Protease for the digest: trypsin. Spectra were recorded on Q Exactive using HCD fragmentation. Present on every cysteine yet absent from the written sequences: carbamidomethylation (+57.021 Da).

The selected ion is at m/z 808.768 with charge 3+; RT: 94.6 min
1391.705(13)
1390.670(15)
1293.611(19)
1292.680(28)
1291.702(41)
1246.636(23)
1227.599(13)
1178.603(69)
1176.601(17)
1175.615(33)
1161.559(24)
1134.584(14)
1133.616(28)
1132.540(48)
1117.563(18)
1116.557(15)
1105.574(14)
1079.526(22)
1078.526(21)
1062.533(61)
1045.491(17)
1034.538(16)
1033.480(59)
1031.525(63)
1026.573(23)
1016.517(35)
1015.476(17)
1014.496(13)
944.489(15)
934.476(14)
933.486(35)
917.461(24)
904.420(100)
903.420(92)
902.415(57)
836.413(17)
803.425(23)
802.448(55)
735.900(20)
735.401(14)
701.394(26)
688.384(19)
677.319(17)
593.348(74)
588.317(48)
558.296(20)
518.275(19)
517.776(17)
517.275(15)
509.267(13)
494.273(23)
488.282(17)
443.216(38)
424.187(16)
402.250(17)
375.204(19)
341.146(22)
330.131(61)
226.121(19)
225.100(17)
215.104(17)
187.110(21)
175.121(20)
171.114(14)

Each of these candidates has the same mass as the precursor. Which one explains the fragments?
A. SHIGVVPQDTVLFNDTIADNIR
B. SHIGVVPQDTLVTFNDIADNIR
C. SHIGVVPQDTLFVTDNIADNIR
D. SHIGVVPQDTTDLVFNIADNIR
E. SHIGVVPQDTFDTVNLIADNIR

Choice A, SHIGVVPQDTVLFNDTIADNIR. Matching the b and y ions to the spectrum gives 16 for A, 12 for B, 12 for C, 11 for D and 11 for E.

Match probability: 99%
Assigned peaks: 593.348: b6; 1178.603: y10; 1031.525: y9; 802.448: y7; 588.317: y5; 1291.702: y11; 1016.517: b10-H2O; 933.486: b9; 1133.616: b11; 701.394: y6; 917.461: y8; 1161.559: y10-NH3; 494.273: b5; 341.146: int. PQD; 558.296: b11-H2O 2+; 175.121: y1; 375.204: int. LFN; 518.275: b10 2+ isotope; 688.384: b13-H2O 2+; 1117.563: b11-NH3 isotope; 517.776: b10 2+; 225.100: b2; 402.250: y3; 1034.538: b10; 1116.557: b11-NH3; 517.275: y4; 509.267: b10-NH3 2+; 1014.496: y9-NH3